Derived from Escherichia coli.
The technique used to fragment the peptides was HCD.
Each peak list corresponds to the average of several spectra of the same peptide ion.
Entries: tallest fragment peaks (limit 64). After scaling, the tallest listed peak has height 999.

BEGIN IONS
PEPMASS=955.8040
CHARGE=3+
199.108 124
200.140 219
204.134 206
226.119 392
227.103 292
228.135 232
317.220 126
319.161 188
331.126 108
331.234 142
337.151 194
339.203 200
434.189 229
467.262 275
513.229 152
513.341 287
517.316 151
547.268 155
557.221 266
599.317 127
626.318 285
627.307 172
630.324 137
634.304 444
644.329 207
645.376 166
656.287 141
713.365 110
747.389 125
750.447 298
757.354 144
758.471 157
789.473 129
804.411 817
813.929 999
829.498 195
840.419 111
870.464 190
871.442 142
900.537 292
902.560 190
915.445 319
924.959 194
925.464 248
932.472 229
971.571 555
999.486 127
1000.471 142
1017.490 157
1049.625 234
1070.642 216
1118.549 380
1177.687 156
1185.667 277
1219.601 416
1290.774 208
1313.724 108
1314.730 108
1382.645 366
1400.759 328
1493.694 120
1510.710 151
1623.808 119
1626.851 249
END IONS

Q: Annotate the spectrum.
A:
ion	m/z
EP-CO internal	199.108
NL-CO internal	200.140
y2	204.134
PQ internal	226.119
EP internal	227.103
NL internal	228.135
y3	319.161
TDN internal	331.126
PQL internal	339.203
y4	434.189
PQLQ internal	467.262
b5-H2O	513.229
y5	547.268
b6-H2O	626.318
b6-NH3	627.307
PQLQY internal	630.324
y6	634.304
b6	644.329
y7	747.389
b7-H2O	757.354
y8	804.411
y9-NH3	915.445
y16 2+	924.959
y16 2+ iso1	925.464
y9	932.472
b9-H2O	999.486
b9-NH3	1000.471
b9	1017.490
y10	1118.549
y11	1219.601
y12	1382.645
y13-NH3	1493.694
y13	1510.710
y14	1623.808

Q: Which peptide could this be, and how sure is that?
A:
* SITDNLMLEPQLQYTWQGLSLDDGK (firm, 99%)